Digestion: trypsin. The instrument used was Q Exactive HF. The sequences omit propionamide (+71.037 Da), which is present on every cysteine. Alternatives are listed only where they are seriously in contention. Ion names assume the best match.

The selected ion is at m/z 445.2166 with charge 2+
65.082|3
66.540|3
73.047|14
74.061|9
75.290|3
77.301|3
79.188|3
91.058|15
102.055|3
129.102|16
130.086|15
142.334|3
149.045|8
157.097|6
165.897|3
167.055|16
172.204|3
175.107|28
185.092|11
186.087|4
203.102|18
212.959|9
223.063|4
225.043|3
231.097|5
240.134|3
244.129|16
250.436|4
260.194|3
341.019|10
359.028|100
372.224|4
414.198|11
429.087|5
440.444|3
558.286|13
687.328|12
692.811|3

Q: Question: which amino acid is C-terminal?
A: Glutamine [Q].

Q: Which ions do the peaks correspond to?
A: 175.107 is a2 | 203.102 is b2 | 244.129 is y2 | 558.286 is y5 | 687.328 is y6 | 185.092 is b2-H2O | 74.061 is a1 | 372.224 is y3 | 102.055 is immonium E

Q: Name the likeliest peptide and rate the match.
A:
1. TTEGEKPQ, 99%

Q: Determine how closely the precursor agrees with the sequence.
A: The mass error is -0.3 ppm, as the calculated m/z is 445.2167.

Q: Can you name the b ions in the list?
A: b2.

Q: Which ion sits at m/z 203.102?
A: The ion at m/z 203.102 is b2, corresponding to the first 2 residues (TT), charge 1+.